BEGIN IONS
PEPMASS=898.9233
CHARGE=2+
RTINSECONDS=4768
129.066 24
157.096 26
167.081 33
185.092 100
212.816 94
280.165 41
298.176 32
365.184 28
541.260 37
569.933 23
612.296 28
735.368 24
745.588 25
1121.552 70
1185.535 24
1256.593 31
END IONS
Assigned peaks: 129.066 b2 | 280.165 internal-PSL-18 | 298.176 internal-PSL | 365.184 y3 | 541.260 b6 | 612.296 b7 | 735.368 y6 | 1185.535 y10 | 1256.593 y11
Sequences that fit:
* GADPSLASSEFLQEAM(ox)K, probability 0.90
Mods: oxidation on M16; Chemical formula: C76H121N19O29S; Monoisotopic mass: 1795.8298 Da; Precursor mass error: +1.2 ppm; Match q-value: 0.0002; Source protein: Alpha-glucoside ABC transporter substrate-binding protein (aglE, A0A4Y3QSK2); Location: 374-390; Precursor neutral mass: 1795.832 Da; Stretches of unproven order: G1-A2, D3-L6, S8-F11, L12-E14, A15-K17

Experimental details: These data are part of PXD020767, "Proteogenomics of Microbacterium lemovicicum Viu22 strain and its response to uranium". In terms of species, the sample is from Microbacterium sp. LEw-1055. Experimental condition: strain: Viu22. Proteins were proteolysed with trypsin. Data were collected on Q Exactive HF.